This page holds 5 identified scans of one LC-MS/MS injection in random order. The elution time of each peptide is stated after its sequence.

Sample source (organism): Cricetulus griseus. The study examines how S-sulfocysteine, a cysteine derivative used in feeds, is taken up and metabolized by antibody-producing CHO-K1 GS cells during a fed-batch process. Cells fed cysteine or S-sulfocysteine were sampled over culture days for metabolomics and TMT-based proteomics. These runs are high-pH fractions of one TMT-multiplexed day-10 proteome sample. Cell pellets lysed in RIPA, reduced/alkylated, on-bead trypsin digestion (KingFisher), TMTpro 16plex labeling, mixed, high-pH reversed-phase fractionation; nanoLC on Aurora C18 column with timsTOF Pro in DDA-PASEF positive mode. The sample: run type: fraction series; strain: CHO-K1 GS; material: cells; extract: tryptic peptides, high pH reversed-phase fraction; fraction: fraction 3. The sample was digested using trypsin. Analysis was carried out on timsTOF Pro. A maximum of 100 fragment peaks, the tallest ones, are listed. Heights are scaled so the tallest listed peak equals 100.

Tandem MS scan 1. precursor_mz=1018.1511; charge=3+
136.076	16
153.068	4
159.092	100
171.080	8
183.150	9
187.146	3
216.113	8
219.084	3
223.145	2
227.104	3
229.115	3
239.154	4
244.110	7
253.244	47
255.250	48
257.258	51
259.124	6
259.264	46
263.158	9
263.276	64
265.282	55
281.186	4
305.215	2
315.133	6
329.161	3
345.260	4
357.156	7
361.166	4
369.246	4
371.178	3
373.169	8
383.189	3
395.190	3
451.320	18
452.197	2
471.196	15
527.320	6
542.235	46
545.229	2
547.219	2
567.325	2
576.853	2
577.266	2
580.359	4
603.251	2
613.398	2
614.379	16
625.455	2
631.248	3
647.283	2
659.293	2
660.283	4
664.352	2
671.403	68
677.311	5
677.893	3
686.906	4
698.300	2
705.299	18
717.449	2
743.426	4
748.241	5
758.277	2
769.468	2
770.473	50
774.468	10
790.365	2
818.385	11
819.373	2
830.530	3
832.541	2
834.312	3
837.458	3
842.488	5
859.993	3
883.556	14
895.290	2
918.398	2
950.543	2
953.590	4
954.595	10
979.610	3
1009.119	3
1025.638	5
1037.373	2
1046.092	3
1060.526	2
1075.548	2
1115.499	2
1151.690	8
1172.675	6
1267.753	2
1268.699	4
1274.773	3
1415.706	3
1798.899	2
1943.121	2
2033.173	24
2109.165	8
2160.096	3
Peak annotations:
- 451.320: y1+
- 614.379: y2+
- 671.403: y3+
- 770.473: y4+
- 883.556: y5+
- 954.595: y6+
- 1025.638: y7+
- 1060.526: y17++
- 357.156: b3+
- 471.196: b4+
- 542.235: b5+
- 705.299: b6+
- 818.385: b7+
- 153.068: b2-H2O+
- 329.161: a3+
- 216.113: int(GW-CO)
- 244.110: int(GW)
- 136.076: immonium Y
- 159.092: immonium W
- 305.215: whole tag
Call: [+42.0106]-AGWNAYIDSLM[+15.9949]ADGTC[+57.0215]QDAAIVGYK[+304.2071]
Certainty: almost certain, 99%
Elution time: 167.6 minutes

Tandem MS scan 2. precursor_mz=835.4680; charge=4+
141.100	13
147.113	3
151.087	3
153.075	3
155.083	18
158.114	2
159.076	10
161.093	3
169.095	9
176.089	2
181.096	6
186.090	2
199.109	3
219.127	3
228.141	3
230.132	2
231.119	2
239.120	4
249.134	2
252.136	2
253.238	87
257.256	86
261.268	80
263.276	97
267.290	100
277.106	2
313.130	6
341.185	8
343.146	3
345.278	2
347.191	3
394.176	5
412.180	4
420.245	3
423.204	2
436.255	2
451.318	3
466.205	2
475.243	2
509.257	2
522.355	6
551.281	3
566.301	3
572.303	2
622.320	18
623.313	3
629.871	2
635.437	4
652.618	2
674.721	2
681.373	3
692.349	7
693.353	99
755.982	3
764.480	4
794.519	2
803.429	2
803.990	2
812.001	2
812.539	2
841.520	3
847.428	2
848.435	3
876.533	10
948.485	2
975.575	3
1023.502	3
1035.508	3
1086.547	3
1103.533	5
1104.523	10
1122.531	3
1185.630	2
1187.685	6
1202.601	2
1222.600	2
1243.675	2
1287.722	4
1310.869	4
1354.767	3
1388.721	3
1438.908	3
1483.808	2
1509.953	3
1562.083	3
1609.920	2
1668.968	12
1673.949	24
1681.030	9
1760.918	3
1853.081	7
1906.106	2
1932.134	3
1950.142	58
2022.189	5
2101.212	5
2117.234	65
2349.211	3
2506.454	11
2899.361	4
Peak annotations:
- 451.318: y1+
- 522.355: y2+
- 635.437: y3+
- 764.480: y4+
- 1438.908: y7+
- 1509.953: y8+
- 876.533: y11++
- 1853.081: y12+
- 1950.142: y13+
- 975.575: y13++
- 420.245: b1+
- 551.281: b2+
- 622.320: b3+
- 693.353: b4+
- 847.428: b6+
- 948.485: b7+
- 1035.508: b8+
- 1122.531: b9+
- 803.990: y9-NH3++
- 1932.134: y13-H2O+
- 2101.212: y15-NH3+
- 1187.685: y18-NH3++
- 1104.523: b9-H2O+
Call: [+304.2071]-DMAAPGTSSVPAPTAGNAEK[+304.2071]LEIAK[+304.2071]
Certainty: almost certain, 99%
Elution time: 112.5 minutes

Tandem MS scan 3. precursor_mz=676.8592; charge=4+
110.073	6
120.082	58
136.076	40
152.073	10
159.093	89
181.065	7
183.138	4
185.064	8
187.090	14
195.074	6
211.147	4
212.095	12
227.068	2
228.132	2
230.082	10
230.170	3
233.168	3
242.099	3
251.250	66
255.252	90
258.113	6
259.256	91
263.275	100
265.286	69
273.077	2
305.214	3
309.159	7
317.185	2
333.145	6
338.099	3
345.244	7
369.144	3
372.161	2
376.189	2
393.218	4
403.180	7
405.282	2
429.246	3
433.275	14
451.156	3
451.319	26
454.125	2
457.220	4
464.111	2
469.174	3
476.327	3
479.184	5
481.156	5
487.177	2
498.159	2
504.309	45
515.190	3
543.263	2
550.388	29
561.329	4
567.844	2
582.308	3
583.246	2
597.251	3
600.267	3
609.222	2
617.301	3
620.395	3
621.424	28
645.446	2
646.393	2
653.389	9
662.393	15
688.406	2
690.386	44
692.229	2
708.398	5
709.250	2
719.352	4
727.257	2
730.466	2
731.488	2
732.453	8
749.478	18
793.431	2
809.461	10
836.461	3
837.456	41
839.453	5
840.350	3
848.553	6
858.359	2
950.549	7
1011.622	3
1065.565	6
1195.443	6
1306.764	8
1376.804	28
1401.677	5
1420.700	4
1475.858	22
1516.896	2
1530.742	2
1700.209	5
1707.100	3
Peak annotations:
- 451.319: y1+
- 550.388: y2+
- 621.424: y3+
- 749.478: y4+
- 848.553: y5+
- 1011.622: y6+
- 433.275: b1+
- 504.309: b2+
- 690.386: b3+
- 837.456: b4+
- 950.549: b5+
- 1065.565: b6+
- 732.453: y4-NH3+
- 405.282: a1+
- 662.393: a3+
- 809.461: a4+
- 376.189: int(FID)
- 487.177: int(DNQE)
- 120.082: immonium F
- 136.076: immonium Y
- 159.093: immonium W
- 305.214: whole tag
Call: [+304.2071]-QAWFIDNQEQEYVQAVK[+304.2071]
Certainty: almost certain, 99%
Elution time: 136.4 minutes

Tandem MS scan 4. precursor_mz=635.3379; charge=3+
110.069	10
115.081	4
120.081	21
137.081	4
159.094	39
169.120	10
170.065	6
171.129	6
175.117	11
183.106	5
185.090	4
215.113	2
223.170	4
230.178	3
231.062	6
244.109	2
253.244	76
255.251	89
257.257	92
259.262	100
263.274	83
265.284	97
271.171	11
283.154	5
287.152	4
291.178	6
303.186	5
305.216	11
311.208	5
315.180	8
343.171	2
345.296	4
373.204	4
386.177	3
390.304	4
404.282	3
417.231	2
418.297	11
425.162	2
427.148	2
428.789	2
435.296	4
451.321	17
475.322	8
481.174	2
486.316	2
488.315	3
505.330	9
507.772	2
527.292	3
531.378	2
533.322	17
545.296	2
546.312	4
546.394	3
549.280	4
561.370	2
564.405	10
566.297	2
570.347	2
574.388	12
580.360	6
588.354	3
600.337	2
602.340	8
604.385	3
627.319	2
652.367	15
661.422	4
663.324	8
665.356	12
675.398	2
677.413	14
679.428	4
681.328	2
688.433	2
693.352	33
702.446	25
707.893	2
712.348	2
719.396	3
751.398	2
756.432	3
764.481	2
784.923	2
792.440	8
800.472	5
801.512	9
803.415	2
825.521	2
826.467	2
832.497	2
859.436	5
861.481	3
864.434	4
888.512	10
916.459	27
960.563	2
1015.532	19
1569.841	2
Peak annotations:
- 175.117: y1+
- 545.296: y4+
- 859.436: y6+
- 916.459: y7+
- 1015.532: y8+
- 418.297: b1+
- 533.322: b2+
- 693.352: b3+
- 271.171: y2-NH3+
- 527.292: y4-H2O+
- 549.280: y9-NH3++
- 390.304: a1+
- 505.330: a2+
- 665.356: a3+
- 159.094: immonium W
Call: [+304.2071]-LDC[+57.0215]PVVGWQQELR
Certainty: almost certain, 99%
Probably co-isolated: [+304.2071]-LGVQVVITDPEK[+304.2071]/3 at m/z 636.05, with b3+ 574.388, y2+ 580.360, y3+ 677.413, b4+ 702.446, y4+ 792.440, b5+ 801.512
Elution time: 123.4 minutes

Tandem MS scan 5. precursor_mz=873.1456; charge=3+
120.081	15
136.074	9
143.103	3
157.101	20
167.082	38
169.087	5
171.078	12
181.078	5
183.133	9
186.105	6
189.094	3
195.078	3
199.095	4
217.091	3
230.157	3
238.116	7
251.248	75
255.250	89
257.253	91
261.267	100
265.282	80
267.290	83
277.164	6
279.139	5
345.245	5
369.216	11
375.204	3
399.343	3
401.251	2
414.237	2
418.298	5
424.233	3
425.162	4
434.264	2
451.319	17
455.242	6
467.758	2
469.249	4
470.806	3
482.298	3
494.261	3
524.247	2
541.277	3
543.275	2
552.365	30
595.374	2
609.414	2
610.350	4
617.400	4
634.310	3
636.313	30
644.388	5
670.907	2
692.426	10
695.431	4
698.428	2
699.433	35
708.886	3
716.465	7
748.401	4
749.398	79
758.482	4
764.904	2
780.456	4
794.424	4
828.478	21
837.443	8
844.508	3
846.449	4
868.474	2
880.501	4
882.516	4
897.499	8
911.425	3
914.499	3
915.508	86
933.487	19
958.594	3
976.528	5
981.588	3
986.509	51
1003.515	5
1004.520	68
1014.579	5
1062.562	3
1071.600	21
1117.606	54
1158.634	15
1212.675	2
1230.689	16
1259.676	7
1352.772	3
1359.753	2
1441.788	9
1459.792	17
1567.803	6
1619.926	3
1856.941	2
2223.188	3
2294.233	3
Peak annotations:
- 451.319: y1+
- 552.365: y2+
- 699.433: y3+
- 828.478: y4+
- 915.508: y5+
- 1014.579: y6+
- 1071.600: y7+
- 1158.634: y8+
- 1259.676: y9+
- 636.313: b3+
- 749.398: b4+
- 846.449: b5+
- 933.487: b6+
- 1004.520: b7+
- 1117.606: b8+
- 1230.689: b9+
- 1459.792: b11+
- 897.499: y5-H2O+
- 986.509: b7-H2O+
- 1212.675: b9-H2O+
- 1441.788: b11-H2O+
- 976.528: a7+
- 482.298: int(PSAIL)
- 120.081: immonium F
Call: [+304.2071]-ESDLPSAILQTSGVSEFTK[+304.2071]
Certainty: almost certain, 99%
Elution time: 147.9 minutes